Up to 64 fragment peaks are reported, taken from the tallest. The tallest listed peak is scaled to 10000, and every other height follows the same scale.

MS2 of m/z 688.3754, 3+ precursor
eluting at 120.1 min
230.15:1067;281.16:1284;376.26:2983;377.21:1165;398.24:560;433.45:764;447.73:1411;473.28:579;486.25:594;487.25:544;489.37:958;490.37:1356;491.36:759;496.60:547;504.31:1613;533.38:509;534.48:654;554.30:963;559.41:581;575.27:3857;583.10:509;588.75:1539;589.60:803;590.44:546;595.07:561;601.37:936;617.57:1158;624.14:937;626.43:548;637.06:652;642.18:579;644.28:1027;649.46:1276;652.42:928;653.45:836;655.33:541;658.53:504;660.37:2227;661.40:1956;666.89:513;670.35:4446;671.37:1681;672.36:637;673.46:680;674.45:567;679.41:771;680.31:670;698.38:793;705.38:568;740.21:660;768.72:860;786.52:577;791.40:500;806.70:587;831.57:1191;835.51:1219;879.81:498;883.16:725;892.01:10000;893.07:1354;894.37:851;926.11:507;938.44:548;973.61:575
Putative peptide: (tmt)-ILQNPVSSGFNPEGIYV
Confidence: high
Mods: a TMT 6/10/11-plex tag on the N-terminus; Chemical formula: C92[13C]4H148N21[15N]O28; Calculated monoisotopic mass: 2062.0938 Da; Error: +5.1 ppm; Intensity explained: 34%; Neutral mass: 2062.104 Da
Assignments: {"281.16": "y2", "376.26": "y3-H2O", "554.30": "b9-H2O²⁺", "637.06": "b10²⁺", "670.35": "a4", "698.38": "b4", "791.40": "y7", "835.51": "b14²⁺", "892.01": "b15²⁺", "894.37": "b6", "938.44": "y8", "973.61": "b16²⁺"}

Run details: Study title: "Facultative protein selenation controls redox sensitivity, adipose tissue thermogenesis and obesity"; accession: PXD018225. Sample origin: Mus musculus. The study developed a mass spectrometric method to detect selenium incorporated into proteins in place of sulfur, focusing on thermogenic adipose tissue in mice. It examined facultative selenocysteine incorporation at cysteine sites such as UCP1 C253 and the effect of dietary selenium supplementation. The digestion used trypsin. MS2 spectra: CID, acquired on LTQ Orbitrap Velos. MS2 resolution: low (0.5 m/z tolerance).